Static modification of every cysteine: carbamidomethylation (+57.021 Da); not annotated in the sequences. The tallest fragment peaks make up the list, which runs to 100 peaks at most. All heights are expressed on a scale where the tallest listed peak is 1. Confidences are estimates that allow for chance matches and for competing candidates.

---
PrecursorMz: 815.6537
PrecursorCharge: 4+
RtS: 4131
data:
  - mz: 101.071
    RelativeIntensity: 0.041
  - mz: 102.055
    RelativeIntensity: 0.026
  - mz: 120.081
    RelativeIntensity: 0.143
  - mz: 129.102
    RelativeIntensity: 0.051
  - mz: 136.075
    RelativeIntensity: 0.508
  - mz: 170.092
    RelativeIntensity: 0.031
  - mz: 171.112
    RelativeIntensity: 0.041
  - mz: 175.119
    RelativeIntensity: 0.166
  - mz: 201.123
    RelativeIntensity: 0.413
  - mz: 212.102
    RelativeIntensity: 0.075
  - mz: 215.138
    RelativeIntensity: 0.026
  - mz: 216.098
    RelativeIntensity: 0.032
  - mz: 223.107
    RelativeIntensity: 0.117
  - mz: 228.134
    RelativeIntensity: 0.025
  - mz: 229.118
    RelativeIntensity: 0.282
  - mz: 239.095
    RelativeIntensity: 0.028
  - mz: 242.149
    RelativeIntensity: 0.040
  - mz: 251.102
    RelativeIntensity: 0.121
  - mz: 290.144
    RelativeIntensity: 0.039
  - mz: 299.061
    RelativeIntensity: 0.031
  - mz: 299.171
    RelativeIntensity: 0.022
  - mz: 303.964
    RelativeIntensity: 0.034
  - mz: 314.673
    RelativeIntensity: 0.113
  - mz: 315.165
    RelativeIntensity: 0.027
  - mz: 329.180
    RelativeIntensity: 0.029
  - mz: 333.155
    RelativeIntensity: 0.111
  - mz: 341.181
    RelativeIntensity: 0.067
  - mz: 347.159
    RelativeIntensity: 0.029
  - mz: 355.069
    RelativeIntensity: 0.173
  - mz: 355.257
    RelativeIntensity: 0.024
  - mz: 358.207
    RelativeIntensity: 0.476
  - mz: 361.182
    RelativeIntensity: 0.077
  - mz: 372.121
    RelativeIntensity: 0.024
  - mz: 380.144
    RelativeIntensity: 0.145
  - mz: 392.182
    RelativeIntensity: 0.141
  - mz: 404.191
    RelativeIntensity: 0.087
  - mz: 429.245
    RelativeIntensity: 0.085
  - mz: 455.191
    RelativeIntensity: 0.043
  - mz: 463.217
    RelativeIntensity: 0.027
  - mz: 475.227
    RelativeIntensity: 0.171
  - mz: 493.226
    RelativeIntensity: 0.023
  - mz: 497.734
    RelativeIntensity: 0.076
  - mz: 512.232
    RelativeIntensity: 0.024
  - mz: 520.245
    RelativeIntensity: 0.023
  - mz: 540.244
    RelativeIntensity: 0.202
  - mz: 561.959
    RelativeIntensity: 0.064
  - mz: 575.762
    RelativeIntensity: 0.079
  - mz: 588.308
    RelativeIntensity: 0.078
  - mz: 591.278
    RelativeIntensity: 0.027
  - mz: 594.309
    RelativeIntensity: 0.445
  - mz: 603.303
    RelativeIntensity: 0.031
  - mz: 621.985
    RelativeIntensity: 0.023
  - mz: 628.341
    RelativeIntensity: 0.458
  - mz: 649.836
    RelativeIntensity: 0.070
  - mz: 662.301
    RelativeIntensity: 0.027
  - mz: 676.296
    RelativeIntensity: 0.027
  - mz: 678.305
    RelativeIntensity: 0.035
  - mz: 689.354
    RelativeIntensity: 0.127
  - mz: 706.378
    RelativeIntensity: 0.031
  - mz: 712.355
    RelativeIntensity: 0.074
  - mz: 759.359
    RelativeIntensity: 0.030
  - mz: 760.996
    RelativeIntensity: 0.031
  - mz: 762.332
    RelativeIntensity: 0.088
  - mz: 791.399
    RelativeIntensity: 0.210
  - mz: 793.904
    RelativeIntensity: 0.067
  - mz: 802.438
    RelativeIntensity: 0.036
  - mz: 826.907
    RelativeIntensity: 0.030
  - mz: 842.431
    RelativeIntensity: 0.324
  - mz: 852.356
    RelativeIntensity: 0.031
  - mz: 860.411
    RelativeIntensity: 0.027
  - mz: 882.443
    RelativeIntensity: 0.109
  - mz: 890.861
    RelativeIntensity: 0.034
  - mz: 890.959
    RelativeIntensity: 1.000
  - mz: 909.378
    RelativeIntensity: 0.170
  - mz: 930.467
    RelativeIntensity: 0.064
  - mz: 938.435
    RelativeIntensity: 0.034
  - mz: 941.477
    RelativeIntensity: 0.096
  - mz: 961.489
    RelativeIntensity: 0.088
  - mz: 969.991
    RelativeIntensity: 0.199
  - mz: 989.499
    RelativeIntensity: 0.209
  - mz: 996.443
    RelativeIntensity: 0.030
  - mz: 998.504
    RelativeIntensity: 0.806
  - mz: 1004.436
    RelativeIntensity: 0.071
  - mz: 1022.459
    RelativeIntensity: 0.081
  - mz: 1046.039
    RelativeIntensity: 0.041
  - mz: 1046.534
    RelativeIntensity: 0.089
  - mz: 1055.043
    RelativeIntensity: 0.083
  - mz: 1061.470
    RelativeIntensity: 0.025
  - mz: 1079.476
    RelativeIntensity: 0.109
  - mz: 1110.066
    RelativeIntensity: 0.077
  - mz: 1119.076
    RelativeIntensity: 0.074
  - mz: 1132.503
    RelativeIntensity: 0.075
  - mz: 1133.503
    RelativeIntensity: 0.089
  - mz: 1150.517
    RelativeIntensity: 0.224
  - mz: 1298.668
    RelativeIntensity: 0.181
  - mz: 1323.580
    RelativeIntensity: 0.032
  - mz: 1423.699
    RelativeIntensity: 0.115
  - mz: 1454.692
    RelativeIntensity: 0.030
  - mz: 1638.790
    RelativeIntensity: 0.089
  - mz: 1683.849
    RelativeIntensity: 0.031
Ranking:
1. FGQAATM[Oxidation]EGIGAIGGTPPAFNRPAPGAEFAPNK at M+1 (confidence 90%)
Formula: C145H220N40O44S | Calculated mass: 3257.5928 Da | Explained intensity: 56% | Precursor neutral mass: 3258.586 Da (M+1 peak) | Order not shown by the fragments: F1-Q3, T6-E8, A19-A24, P25-F29, P31-K33
Peak assignments: y3 at 358.207, y4 at 429.245, y9 at 930.467, y15++ at 793.904, y16 at 1683.849, y16++ at 842.431, y16+++ at 561.959, y17++ at 890.959, y17+++ at 594.309, y18++ at 941.477, y19++ at 969.991, y20++ at 998.504, y21++ at 1055.043, y23++ at 1119.076, b3 at 333.155, b4 at 404.191, b5 at 475.227, b8 at 852.356, b9 at 909.378, b10 at 1022.459, b11 at 1079.476, b12 at 1150.517, y1-H2O at 129.102, y3-NH3 at 341.181, y7-NH3 at 759.359, y17-NH3++ at 882.443, y19-NH3++ at 961.489, y20-H2O++ at 989.499, y21-H2O++ at 1046.039, y21-NH3++ at 1046.534, y23-H2O++ at 1110.066, b10-H2O at 1004.436, b11-H2O at 1061.470, b12-H2O at 1132.503, b12-NH3 at 1133.503, internal GI at 171.112, internal PN at 212.102, internal GGT at 216.098, internal GIG at 228.134, internal IGA at 242.149, internal GIGA at 299.171, internal IGGT at 329.180, immonium Q at 101.071, immonium E at 102.055, immonium F at 120.081

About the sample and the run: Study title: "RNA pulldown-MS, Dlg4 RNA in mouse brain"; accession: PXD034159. The sample is from Mus musculus. Experimental condition: material: brain lysate; extract: RNA pulldown eluate (biotin elution). Enzyme: trypsin. The mass spectrometer used for acquisition was Q Exactive HF.